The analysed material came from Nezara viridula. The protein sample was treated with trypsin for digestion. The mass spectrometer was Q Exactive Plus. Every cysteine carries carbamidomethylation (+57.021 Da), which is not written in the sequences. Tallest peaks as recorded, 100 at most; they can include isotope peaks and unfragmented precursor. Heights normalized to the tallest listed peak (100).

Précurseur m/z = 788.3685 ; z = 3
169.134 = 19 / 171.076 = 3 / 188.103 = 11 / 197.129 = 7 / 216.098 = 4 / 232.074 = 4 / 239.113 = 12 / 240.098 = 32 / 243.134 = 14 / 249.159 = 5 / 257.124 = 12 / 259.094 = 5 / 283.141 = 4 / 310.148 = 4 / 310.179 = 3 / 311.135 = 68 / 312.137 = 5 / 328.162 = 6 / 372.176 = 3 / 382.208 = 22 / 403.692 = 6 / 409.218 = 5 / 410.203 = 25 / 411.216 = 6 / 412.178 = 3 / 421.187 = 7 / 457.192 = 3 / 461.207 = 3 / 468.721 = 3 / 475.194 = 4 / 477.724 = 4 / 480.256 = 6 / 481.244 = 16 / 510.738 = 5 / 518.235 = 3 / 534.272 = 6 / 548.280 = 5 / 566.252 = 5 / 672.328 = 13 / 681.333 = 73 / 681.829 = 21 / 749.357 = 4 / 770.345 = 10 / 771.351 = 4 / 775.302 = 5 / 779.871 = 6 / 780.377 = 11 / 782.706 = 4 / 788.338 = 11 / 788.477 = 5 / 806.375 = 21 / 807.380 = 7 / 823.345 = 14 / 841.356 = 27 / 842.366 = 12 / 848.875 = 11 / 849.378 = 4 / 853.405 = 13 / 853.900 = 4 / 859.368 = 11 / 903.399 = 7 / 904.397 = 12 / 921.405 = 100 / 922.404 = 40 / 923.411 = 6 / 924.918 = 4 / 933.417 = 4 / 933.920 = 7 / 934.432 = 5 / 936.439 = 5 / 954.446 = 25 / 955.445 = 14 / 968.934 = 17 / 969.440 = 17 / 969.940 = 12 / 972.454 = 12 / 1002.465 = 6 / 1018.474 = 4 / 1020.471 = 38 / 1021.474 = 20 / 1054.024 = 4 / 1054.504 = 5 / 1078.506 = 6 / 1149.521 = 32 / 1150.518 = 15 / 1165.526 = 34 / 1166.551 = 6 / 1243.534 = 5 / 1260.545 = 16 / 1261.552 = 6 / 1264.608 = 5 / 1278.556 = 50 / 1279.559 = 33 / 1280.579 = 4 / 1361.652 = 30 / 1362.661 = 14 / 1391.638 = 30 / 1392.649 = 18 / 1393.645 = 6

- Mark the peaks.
  232.074 (int. AC), 239.113 (b2-18), 240.098 (b2-17), 243.134 (int. IE), 257.124 (b2), 259.094 (int. EE), 310.148 (b3-18), 310.179 (y2), 311.135 (b3-17), 312.137 (b3-17 M+1), 328.162 (b3), 372.176 (int. IEE), 403.692 (y7(2+)), 409.218 (b4-18), 410.203 (b4-17), 461.207 (y8(2+)), 480.256 (b5-18), 481.244 (b5-17), 510.738 (y9(2+)), 548.280 (y4), 566.252 (y10-18(2+)), 749.357 (y6), 806.375 (y7), 807.380 (y7 M+1), 841.356 (b9-18), 842.366 (b9-18 M+1), 853.405 (y16(2+)), 853.900 (y16(2+) M+1), 859.368 (b9), 903.399 (y8-18), 921.405 (y8), 922.404 (y8 M+1), 923.411 (y8 M+2), 933.417 (y17(2+)), 933.920 (y17(2+) M+1), 954.446 (b10-18), 955.445 (b10-18 M+1), 968.934 (y18(2+)), 969.440 (y18(2+) M+1), 969.940 (y18(2+) M+2), 972.454 (b10), 1002.465 (y9-18), 1018.474 (y19(2+)), 1020.471 (y9), 1021.474 (y9 M+1), 1149.521 (y10), 1150.518 (y10 M+1), 1260.545 (y11-18), 1261.552 (y11-18 M+1), 1278.556 (y11), 1279.559 (y11 M+1), 1391.638 (y12), 1392.649 (y12 M+1), 1393.645 (y12 M+2)

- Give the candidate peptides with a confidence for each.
  QQAVACGGSIIEEVN(deam)GNSHTYK
ID confidence: 99%

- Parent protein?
  Apolipophorin (NEZAVI_LOCUS2652, A0A9P0E3J0), residues 1126 to 1147.

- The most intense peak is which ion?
  What appears at m/z 921.405 is y8, namely the last 8 residues (NGNSHTYK), charge 1+.

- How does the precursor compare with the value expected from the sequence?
  Against the calculated m/z of 788.3693, the error is -1.0 ppm.

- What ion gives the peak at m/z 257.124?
  The identity of the m/z 257.124 peak is b2: the first 2 residues (QQ), charge 1+.